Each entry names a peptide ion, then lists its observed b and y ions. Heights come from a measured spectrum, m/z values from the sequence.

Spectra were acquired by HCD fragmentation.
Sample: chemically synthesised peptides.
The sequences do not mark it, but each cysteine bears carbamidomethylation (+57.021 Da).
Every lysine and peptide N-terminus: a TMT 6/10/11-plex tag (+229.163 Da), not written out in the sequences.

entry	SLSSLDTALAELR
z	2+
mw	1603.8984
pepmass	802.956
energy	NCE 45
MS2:
[175.119,100] y1
[288.203,91] y2
[317.202,79] b1
[417.246,5] y3
[430.286,31] b2
[488.283,8] y4
[517.318,32] b3
[601.367,5] y5
[604.350,44] b4
[672.404,8] y6
[717.434,18] b5
[773.452,42] y7
[832.461,56] b6
[888.479,5] y8
[933.509,19] b7
[1001.563,2] y9
[1004.546,15] b8
[1088.595,3] y10
[1117.630,2] b9
[1175.627,4] y11
[1288.711,2] y12
$$$$

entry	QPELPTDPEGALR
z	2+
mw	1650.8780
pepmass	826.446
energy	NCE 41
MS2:
[175.119,16] y1
[288.203,5] y2
[358.229,35] b1
[359.240,3] y3
[416.262,18] y4
[455.282,2] b2
[584.324,18] b3
[642.357,100] y6
[697.408,8] b4
[955.484,6] y9
[1010.536,8] b7
[1068.568,3] y10
[1294.664,8] y12
$$$$

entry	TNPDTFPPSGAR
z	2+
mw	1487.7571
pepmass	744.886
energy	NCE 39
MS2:
[175.119,65] y1
[246.156,7] y2
[292.661,3] y6 2+
[303.178,12] y3
[331.218,69] b1
[390.210,5] y4
[445.261,78] b2
[487.262,15] y5
[542.314,9] b3
[584.315,84] y6
[657.341,75] b4
[731.383,22] y7
[758.388,46] b5
[832.431,100] y8
[905.457,38] b6
[947.458,10] y9
[1044.511,53] y10
[1158.554,14] y11
[1314.653,7] b11
$$$$

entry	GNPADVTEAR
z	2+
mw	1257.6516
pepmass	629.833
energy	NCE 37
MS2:
[175.119,37] y1
[246.156,72] y2
[287.192,16] b1
[375.199,3] y3
[401.235,45] b2
[476.246,5] y4
[498.287,3] b3
[569.324,14] b4
[575.315,73] y5
[684.351,100] b5
[690.342,6] y6
[761.379,4] y7
[783.420,21] b6
[858.432,33] y8
[884.468,13] b7
[972.474,7] y9
[1013.510,27] b8
[1084.547,10] b9
$$$$

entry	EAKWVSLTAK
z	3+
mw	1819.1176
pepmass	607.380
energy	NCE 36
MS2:
[331.226,9] y4 2+
[359.213,22] b1
[376.276,46] y1
[394.258,36] b3 2+
[430.250,12] b2
[447.313,43] y2
[487.297,82] b4 2+
[536.831,97] b5 2+
[548.361,65] y3
[580.347,75] b6 2+
[636.889,34] b7 2+
[661.445,31] y4
[687.413,31] b8 2+
[695.945,14] y8 2+
[722.932,14] b9 2+
[731.463,37] y9 2+
[748.477,100] y5
[847.545,29] y6
[973.587,8] b4
[1033.624,18] y7
[1072.656,7] b5
[1159.688,6] b6
[1272.772,3] b7
[1373.819,2] b8
$$$$

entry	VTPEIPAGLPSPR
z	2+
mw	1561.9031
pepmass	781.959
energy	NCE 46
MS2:
[175.119,23] y1
[272.172,34] y2
[329.239,100] b1
[359.204,3] y3
[430.286,55] b2
[456.257,36] y4
[527.339,1] b3
[569.341,5] y5
[626.362,8] y6
[656.382,77] b4
[697.399,5] y7
[769.466,29] b5
[794.452,38] y8
[907.536,23] y9
[937.556,3] b7
[994.577,8] b8
[1036.579,4] y10
[1133.631,22] y11
[1234.679,5] y12
$$$$

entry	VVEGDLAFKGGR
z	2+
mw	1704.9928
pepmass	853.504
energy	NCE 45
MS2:
[175.119,39] y1
[232.140,7] y2
[289.162,11] y3
[329.239,100] b1
[428.307,27] b2
[489.308,5] y7 2+
[557.350,15] b3
[614.371,7] b4
[646.420,6] y4
[729.398,66] b5
[793.488,11] y5
[842.482,22] b6
[864.525,10] y6
[913.519,20] b7
[977.609,58] y7
[1060.588,7] b8
[1149.658,19] y9
[1278.700,9] y10
[1377.769,16] y11
$$$$

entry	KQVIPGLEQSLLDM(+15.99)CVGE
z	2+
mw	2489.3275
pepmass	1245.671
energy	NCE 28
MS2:
[464.181,7] y4
[587.428,6] b1
[611.216,7] y5
[715.487,5] b2
[726.243,5] y6
[726.453,3] b9 2+
[769.969,9] b10 2+
[814.555,20] b3
[826.511,17] b11 2+
[839.327,5] y7
[883.053,22] b12 2+
[927.639,100] b4
[940.567,47] b13 2+
[952.411,4] y8
[1014.084,15] b14 2+
[1024.692,1] b5
[1081.713,2] b6
[1094.099,22] b15 2+
[1143.634,30] b16 2+
[1167.502,3] y10
[1172.144,11] b17 2+
[1194.797,8] b7
[1323.840,7] b8
[1451.899,5] b9
[1538.931,2] b10
[1563.703,13] y14
[1652.015,3] b11
[1676.787,1] y15
[1765.099,3] b12
[1880.126,1] b13
$$$$

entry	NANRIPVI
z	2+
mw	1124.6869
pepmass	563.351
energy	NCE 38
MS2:
[132.102,3] y1
[231.170,8] y2
[328.223,23] y3
[343.201,100] b4 2+
[344.213,25] b1
[399.743,15] b5 2+
[415.250,19] b2
[441.307,3] y4
[448.269,13] b6 2+
[497.803,19] b7 2+
[529.293,15] b3
[597.408,2] y5
[685.394,7] b4
[711.451,5] y6
[798.478,2] b5
$$$$

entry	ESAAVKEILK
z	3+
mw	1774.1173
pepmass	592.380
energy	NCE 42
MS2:
[359.213,70] b1
[376.276,100] y1
[446.245,36] b2
[489.360,68] y2
[517.282,49] b3
[522.826,23] b6 2+
[544.876,18] y5 2+
[587.348,79] b7 2+
[588.319,79] b4
[594.410,15] y6 2+
[602.444,43] y3
[643.890,38] b8 2+
[665.447,10] y8 2+
[687.387,41] b5
[700.432,20] b9 2+
[708.963,34] y9 2+
[731.486,35] y4
[1088.744,6] y5
[1187.813,3] y6
$$$$

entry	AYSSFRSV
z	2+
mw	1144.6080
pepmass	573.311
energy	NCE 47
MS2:
[118.086,19] y1
[205.118,27] y2
[301.207,100] b1
[361.219,11] y3
[464.271,68] b2
[471.256,11] b6 2+
[508.288,11] y4
[514.772,6] b7 2+
[551.303,87] b3
[595.320,10] y5
[638.335,86] b4
[682.352,12] y6
[785.403,16] b5
[845.415,13] y7
$$$$